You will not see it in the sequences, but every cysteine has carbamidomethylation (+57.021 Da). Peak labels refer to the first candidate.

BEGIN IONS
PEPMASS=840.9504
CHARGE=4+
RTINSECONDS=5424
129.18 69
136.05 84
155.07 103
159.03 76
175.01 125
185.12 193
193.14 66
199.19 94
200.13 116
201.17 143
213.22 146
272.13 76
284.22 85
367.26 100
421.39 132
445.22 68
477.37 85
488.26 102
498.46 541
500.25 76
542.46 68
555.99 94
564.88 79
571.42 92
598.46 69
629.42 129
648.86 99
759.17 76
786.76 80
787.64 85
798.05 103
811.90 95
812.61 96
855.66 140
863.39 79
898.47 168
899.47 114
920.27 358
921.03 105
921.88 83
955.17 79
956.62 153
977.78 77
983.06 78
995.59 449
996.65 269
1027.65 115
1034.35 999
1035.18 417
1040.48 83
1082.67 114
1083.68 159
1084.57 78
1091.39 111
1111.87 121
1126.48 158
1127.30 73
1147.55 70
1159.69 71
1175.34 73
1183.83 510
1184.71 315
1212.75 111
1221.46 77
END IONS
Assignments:
175.01 y1 +R
500.25 y4 +LLV
629.42 y5 +E
421.39 y7++ +PD
898.47 y8 +G
995.59 y9 +P
498.46 y9++
555.99 y10++ +D
811.90 b15++
855.66 b16++ +S
920.27 b17++ +E
1034.35 b19++ +LD
1126.48 b21++ +LA
1183.83 b22++ +D
477.37 b5-H2O
136.05 immonium Y
899.47 y8 isotope
996.65 y9 isotope
Best hit: IGAPRPYAESRPLTISELDLADPGPDELLVR (98%)
Mods: none; Formula: C149H242N40O48; Monoisotopic mass: 3359.7725 Da; Error: -0.0 ppm; Explained intensity: 48%; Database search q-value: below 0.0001; From protein: Zinc-type alcohol dehydrogenase (E subunit) AdhE (adhE1, I7F4P5); Position in protein: 11-41; Protein's organism: Mycolicibacterium smegmatis; Order not shown by the fragments: I1-I15, L18-D19, L20-A21, P25-D26, L28-V30

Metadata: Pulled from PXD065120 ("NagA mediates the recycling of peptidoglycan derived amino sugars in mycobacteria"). The sample derives from Mycolicibacterium smegmatis. Conditions of this sample: material: whole cells; medium: Middlebrook 7H9; time: mid-exponential phase (OD600 0.8); genotype: wild type. The protease here was trypsin. Tandem mass spectra were obtained on Orbitrap Fusion. Fragment m/z values are accurate only to about 0.5.